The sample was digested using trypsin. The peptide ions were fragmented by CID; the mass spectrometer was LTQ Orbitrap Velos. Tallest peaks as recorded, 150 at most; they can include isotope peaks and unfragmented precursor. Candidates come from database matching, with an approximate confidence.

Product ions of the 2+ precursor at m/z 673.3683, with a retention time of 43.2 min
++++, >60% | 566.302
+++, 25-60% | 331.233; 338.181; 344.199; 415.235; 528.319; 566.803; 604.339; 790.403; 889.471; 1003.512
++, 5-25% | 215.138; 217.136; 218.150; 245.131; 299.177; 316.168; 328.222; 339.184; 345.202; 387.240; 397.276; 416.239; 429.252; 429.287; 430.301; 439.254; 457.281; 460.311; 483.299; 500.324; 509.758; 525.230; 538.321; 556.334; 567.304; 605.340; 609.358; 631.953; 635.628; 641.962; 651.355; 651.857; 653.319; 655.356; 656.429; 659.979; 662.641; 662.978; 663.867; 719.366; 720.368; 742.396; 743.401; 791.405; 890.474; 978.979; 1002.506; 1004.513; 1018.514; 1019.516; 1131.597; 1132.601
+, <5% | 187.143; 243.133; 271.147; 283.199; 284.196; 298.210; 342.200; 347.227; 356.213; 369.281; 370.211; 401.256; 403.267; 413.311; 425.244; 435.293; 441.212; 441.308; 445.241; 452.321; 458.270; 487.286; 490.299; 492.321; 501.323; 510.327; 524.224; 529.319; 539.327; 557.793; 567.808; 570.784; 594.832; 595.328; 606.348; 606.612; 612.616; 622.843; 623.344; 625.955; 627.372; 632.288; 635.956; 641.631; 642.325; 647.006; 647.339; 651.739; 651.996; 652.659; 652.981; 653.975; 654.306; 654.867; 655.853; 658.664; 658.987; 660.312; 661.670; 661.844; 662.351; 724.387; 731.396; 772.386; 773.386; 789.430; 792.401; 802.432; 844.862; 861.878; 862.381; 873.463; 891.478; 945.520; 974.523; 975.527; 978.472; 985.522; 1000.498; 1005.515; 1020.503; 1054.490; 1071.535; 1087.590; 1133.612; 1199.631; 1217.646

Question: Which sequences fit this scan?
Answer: TILQ[Deamidated]VADNSGAKK - 99%

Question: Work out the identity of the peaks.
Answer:
- y4, 403.267
- y5, 490.299
- y6, 604.339
- y7, 719.366
- y8, 790.403
- y9, 889.471
- y9 2+, 445.241
- y10, 1018.514
- y10 2+, 509.758
- y11, 1131.597
- y11 2+, 566.302
- y12 2+, 622.843
- b2, 215.138
- b3, 328.222
- b5, 556.334
- b6, 627.372
- b7, 742.396
- b10, 1000.498
- b11, 1071.535
- b12, 1199.631
- y8-H2O, 772.386
- y11-NH3 2+, 557.793
- b4-H2O, 439.254
- b5-H2O, 538.321
- b6-H2O, 609.358
- b7-H2O, 724.387
- a2, 187.143
- int LQ[Deamidated], 243.133
- int LQ[Deamidated]V, 342.200
- b5-H2O iso1, 539.327
- y11 2+ iso1, 566.803
- y11 2+ iso2, 567.304
- y11 2+ iso3, 567.808
- y6 iso1, 605.340
- y6 iso2, 606.348
- y12 2+ iso1, 623.344
- y7 iso1, 720.368
- b7 iso1, 743.401
- y8 iso1, 791.405
- y8 iso2, 792.401
- y9 iso1, 890.474
- y9 iso2, 891.478
- y10 iso1, 1019.516
- y11 iso1, 1132.601
- y11 iso2, 1133.612

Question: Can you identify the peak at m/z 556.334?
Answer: Peak m/z 556.334 -> b5: the first 5 residues (TILQV), charge 1+.

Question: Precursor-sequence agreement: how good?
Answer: Computed m/z 673.3697, giving -2.1 ppm error.